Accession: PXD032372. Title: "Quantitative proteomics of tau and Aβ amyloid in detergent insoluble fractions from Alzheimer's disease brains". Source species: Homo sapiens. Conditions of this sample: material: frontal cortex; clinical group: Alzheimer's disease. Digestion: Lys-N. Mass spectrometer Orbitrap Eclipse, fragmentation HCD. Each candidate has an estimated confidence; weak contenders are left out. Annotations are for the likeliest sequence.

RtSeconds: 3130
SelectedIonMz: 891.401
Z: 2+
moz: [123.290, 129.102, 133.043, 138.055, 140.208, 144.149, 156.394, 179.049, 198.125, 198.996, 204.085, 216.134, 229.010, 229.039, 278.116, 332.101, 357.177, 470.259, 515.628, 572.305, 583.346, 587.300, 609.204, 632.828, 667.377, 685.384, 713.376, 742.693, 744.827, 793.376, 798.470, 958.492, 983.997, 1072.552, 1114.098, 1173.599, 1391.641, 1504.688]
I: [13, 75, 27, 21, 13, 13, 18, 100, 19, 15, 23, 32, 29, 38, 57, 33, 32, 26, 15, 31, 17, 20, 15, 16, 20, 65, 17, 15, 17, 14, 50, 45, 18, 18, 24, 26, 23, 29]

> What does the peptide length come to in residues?
The peptide has 16 residues.

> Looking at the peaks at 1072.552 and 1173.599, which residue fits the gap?
Gap: 101.047 | Match: threonine (T) | Residue mass: 101.048

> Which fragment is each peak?
179.049 y1, 685.384 b7, 278.116 y2, 798.470 b8, 958.492 b9, 332.101 internal C(+57.02)GN, 357.177 internal PSTA, 216.134 b2, 572.305 b6, 1504.688 b14, 133.043 imm C(cam), 470.259 internal PSTAI, 1173.599 b11, 667.377 b7-H2O, 587.300 b11++, 198.125 b2-H2O, 1072.552 b10, 583.346 internal PSTAIL, 609.204 y5, 793.376 b15-H2O++

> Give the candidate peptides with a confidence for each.
KSPSTAILC(+57.02)NTC(+57.02)GNVC(+57.02) 0.99